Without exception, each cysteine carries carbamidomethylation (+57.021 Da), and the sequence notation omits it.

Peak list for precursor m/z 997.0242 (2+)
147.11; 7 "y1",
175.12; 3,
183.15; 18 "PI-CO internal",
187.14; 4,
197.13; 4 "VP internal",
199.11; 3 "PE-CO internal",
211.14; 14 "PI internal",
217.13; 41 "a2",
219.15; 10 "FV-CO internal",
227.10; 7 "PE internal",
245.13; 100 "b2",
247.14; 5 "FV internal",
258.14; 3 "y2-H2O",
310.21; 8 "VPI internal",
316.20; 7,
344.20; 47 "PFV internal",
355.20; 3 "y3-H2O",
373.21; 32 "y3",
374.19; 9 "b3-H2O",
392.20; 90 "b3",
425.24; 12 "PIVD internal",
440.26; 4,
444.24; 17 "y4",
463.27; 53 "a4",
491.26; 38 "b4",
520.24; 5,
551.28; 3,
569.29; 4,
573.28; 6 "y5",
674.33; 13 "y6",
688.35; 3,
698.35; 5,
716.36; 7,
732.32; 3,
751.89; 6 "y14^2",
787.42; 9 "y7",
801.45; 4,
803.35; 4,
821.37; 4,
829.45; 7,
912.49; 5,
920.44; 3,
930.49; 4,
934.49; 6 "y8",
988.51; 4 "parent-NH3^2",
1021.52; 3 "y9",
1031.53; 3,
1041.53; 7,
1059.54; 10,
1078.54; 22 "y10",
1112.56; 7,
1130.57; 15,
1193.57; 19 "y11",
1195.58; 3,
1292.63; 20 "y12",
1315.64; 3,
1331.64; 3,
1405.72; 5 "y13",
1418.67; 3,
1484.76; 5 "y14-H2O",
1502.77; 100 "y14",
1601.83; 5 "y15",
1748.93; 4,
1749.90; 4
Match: FPFVPIVDGSFLTEAPEK
Confidence: 99%
Could also be: none in contention
Modified residues: none | Chemical formula: C96H141N19O27 | Mass error: +4.7 ppm | Matched intensity: 84% | Stretches of unproven order: F1-P2, P16-E17

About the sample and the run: In terms of species, the sample is from Dreissena polymorpha. Proteolysis was carried out with trypsin. Note that the instrument was Q Exactive HF.